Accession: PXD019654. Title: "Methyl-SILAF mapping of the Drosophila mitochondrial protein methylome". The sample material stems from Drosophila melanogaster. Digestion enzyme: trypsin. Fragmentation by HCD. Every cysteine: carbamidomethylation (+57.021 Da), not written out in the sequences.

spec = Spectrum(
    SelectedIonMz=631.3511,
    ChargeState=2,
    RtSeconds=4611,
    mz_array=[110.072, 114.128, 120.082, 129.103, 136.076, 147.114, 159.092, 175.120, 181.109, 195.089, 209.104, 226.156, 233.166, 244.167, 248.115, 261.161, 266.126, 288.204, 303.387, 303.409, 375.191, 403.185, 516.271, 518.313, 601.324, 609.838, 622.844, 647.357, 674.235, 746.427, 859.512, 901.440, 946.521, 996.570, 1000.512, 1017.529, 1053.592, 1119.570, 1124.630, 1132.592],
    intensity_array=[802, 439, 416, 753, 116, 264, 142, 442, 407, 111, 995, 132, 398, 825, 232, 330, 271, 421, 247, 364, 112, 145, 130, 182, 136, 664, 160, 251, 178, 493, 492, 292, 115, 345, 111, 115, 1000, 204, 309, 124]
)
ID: HAGHLVEIMVR
Reliability: almost certain
Elemental formula: C55H92N18O14S | Calculated monoisotopic mass: 1260.6761 Da | Error: +9.1 ppm | Bonds covered: 8 of 10 | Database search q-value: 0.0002 | Protein match: Carboxypeptidase (anon-WO02059370.13, Q9VDT5) | Location: 446-456 | Order taken from the database: I8-V10
Peak identities: imm H 110.07, y1+ 175.12, a2+ 181.11, GH internal 195.09, b2+ 209.10, b3-H2O+ 248.12, b3+ 266.13, a4+ 375.19, b4+ 403.19, b5+ 516.27, y4+ 518.31, y5+ 647.36, y6+ 746.43, y7+ 859.51, y8+ 996.57, y9+ 1053.59, y10+ 1124.63